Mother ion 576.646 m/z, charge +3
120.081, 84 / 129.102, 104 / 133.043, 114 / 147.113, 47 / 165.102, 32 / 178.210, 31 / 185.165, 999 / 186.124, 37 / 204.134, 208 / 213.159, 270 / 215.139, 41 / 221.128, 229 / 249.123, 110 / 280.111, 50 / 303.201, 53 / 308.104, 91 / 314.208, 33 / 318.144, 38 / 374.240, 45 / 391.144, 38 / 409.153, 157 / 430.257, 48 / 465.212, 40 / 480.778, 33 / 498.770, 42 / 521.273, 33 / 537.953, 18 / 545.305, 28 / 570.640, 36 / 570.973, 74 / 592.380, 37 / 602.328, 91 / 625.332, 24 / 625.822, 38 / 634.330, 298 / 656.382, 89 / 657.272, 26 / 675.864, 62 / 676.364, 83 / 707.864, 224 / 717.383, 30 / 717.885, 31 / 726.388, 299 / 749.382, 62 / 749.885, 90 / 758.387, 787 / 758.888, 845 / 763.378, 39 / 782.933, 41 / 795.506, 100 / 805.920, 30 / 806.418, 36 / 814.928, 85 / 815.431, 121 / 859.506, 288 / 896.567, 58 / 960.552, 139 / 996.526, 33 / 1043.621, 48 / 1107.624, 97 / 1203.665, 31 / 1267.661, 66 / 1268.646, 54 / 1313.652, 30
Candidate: VITFC[+57.0215]FTPKLM[+15.9949]AVGK
How sure: 99%
Modified residues: carbamidomethylation on C5 and oxidation on M11
Formula: C80H130N18O20S2
Explained intensity: 95%
Bonds covered: 12 of 14
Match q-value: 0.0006
Peptide ends: one end was not made by the enzyme
Annotation:
F immonium	120.081
y1-H2O	129.102
C(cam) immonium	133.043
y1	147.113
a2	185.165
y2-H2O	186.124
y2	204.134
b2	213.159
IT internal	215.139
TF-CO internal	221.128
TF internal	249.123
FC[+57.0215]-CO internal	280.111
y3	303.201
FC[+57.0215] internal	308.104
b3	314.208
M[+15.9949]AV internal	318.144
y4	374.240
TFC[+57.0215]-H2O internal	391.144
TFC[+57.0215] internal	409.153
y8 2+	430.257
y9 2+	480.778
y5	521.273
y10-H2O 2+	545.305
parent-H2O 3+	570.640
parent-NH3 3+	570.973
y11-CH4SO 2+	602.328
y11-NH3 2+	625.822
y11 2+	634.330
PKLM[+15.9949]AV internal	656.382
y12-CH4SO 2+	675.864
y12-CH4SO 2+ iso1	676.364
y12 2+	707.864
y13-CH4SO 2+	726.388
y13-H2O 2+	749.382
y13-H2O 2+ iso1	749.885
y13 2+	758.387
y13 2+ iso1	758.888
y14-CH4SO 2+	782.933
y8-CH4SO	795.506
y14-H2O 2+	805.920
y14-NH3 2+	806.418
y14 2+	814.928
y14 2+ iso1	815.431
y8	859.506
y9-CH4SO	896.567
y9	960.552
y10-CH4SO	1043.621
y10	1107.624
y11-CH4SO	1203.665
y11	1267.661
y11 iso1	1268.646

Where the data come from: Sample conditions: run type: standard; material: synthetic tryptic peptide pool. Fragment spectra were generated by HCD and measured on Orbitrap Fusion ETD. The sample consists of synthetic peptides.